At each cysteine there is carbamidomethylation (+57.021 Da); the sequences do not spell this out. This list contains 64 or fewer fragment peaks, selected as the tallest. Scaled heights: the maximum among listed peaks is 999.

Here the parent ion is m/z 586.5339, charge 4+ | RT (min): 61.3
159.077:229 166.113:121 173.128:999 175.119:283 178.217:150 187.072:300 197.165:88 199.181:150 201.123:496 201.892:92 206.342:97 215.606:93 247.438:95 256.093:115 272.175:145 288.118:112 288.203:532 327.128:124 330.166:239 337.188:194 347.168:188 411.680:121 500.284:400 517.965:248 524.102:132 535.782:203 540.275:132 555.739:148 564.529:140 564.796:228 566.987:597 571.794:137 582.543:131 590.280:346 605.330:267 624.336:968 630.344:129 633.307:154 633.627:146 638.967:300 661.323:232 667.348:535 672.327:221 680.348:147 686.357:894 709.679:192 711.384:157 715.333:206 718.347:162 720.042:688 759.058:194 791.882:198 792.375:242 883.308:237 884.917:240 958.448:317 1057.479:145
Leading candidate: SIEVFGQFNGKSCTDAVGDRR
P(correct): 0.90
Calculated monoisotopic mass: 2342.1073 Da
Precursor mass error: -0.4 ppm
Bonds covered: 9 of 20
Residues whose order the peaks leave open: S1-I2, F5-Q7, G10-D15, A16-D19
Peak annotations:
y1	175.119
y2²⁺	166.113
y6²⁺	337.188
y12²⁺	661.323
y13²⁺	718.347
y14²⁺	791.882
y17³⁺	638.967
b2	201.123
b3	330.166
a2	173.128
internal TDA	288.118

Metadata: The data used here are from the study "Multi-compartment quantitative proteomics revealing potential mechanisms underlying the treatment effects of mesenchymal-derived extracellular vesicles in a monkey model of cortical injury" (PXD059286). The sample material stems from Macaca mulatta. Experimental condition: material: depleted plasma; health: cortical injury of primary motor cortex; time: 14 days after injury (before second infusion). Digest: trypsin. The measurements used Orbitrap Fusion Lumos as the mass spectrometer and HCD for fragmentation.